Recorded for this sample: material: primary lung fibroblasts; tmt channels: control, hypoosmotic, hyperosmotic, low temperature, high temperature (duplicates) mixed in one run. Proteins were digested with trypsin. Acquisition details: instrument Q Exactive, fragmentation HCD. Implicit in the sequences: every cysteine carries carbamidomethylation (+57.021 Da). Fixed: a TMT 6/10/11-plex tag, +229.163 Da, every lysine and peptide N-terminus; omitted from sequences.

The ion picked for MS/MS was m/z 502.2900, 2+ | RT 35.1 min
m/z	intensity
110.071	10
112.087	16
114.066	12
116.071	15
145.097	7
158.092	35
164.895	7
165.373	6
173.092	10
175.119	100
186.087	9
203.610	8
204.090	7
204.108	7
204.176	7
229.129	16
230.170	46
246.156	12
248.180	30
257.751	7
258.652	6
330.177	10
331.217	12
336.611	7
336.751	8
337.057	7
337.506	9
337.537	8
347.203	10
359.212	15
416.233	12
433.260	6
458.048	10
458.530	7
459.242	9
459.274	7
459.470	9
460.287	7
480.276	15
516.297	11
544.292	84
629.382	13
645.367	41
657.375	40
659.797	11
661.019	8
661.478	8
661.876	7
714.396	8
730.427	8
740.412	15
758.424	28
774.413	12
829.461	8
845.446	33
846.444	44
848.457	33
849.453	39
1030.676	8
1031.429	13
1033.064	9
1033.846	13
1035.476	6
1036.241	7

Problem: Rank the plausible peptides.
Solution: EGQLTAR, probability 99%

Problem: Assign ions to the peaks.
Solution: immonium R-NH3 = 112.087; internal TA-CO = 145.097; y1-NH3+ = 158.092; internal TA = 173.092; y1+ = 175.119; internal GQ = 186.087; y2-NH3+ = 229.129; cleaved tag = 230.170; y2+ = 246.156; y3-NH3+ = 330.177; a1+ = 331.217; y3+ = 347.203; b1+ = 359.212; b2+ = 416.233; y4+ = 460.287; a3+ = 516.297; b3+ = 544.292; a4+ = 629.382; y6+ = 645.367; b4+ = 657.375; a5+ = 730.427; b5-H2O+ = 740.412; b5+ = 758.424; b6+ = 829.461

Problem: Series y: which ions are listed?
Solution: y1, y2, y3, y4 and y6.

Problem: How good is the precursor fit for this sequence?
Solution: Since the calculated m/z is 502.2903, the error works out to -0.6 ppm.